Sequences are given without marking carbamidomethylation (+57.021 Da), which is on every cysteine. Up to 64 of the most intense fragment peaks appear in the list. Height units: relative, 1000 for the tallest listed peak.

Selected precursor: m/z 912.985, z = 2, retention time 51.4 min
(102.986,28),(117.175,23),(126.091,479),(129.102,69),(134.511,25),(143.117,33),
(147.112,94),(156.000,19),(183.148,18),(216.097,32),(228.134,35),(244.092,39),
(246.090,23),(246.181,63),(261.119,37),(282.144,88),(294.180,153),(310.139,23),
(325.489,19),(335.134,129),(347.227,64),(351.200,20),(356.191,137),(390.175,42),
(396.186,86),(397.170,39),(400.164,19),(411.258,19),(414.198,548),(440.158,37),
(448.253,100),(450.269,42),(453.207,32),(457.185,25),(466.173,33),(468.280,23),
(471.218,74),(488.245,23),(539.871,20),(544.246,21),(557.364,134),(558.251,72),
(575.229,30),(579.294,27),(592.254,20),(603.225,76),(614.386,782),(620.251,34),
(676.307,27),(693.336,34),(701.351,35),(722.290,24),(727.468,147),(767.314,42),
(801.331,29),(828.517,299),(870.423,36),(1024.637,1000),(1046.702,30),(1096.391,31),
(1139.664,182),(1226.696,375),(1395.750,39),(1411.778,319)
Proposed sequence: NEK(ac)GQSDPVTIGPLTVK [99%]
Modifications: acetylation on K3
Backbone bonds with an ion: 13 of 16
Measured neutral mass: 1823.955 Da
Interpreted peaks: y1+ +K 147.112; y2+ +V 246.181; y3+ +T 347.227; y5+ +PL 557.364; y6+ +G 614.386; y7+ +I 727.468; y8+ +T 828.517; y10+ +PV 1024.637; y11+ +D 1139.664; y12+ +S 1226.696; y14+ +GQ 1411.778; b2+ +NE 244.092; b3+ +K(ac) 414.198; b4+ +G 471.218; b7+ +QSD 801.331; y1-H2O+ 129.102; b3-H2O+ 396.186; b3-NH3+ 397.170; b4-H2O+ 453.207; a2+ 216.097; internal-K(ac)G 228.134; internal-K(ac)GQ 356.191; internal-PVTI 411.258; internal-PVTIG 468.280; imm K(ac)-NH3 126.091; imm K(ac) 143.117

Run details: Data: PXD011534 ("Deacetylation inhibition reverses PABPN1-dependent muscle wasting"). Taxonomy: Mus musculus. The sample: genotype: PABPN1 knockdown (shRNA); extract: acetyl-lysine peptide enrichment. The protease used was trypsin. Data were collected on Q Exactive.